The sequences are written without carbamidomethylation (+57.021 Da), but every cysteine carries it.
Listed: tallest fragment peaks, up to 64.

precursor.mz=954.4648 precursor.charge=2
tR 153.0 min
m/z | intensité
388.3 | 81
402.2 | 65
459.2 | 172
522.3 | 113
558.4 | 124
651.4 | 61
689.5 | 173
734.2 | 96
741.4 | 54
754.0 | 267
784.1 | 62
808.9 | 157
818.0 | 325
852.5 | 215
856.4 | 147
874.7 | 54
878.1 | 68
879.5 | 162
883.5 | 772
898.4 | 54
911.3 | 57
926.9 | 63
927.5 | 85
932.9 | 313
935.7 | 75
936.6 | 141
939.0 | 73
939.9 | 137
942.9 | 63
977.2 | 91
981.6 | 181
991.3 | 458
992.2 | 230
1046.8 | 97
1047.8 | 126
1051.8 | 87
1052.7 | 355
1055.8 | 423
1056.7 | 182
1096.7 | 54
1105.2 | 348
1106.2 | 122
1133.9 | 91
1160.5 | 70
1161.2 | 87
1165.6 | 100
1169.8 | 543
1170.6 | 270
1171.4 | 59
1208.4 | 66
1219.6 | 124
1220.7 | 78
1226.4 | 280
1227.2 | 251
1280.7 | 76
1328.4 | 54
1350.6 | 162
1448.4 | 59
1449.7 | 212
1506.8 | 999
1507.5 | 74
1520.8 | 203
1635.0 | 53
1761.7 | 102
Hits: {"(carb)-VMQPEDLAEYMVAQLK": "probable, 90%"}
Modifications: carbamylation on the N-terminus
Theoretical neutral mass: 1906.9169 Da
Precursor mass error: -1.0 ppm
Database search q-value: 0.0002
Species: Bacillus subtilis
Neutral mass: 1906.915 Da
Order taken from the database: P4-E5, Q14-K16
Peak annotations: 388.3 y3; 402.2 b3; 459.2 y4; 558.4 y5; 689.5 y6; 754.0 y13 2+; 808.9 y14-H2O 2+; 818.0 y14 2+; 852.5 y7; 856.4 b7; 883.5 y15 2+; 927.5 b8; 981.6 y8; 1052.7 y9; 1165.6 y10; 1219.6 b10; 1220.7 b10 iso1; 1280.7 y11; 1350.6 b11; 1449.7 b12; 1506.8 y13; 1520.8 b13; 1635.0 y14

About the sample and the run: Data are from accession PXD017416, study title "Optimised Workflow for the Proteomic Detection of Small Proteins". The sample under study is from Bacillus subtilis subsp. subtilis str. 168. The enzyme used for digestion was trypsin. Fragmentation was done with CID. Low-resolution MS/MS; allow 0.5 m/z on fragment masses.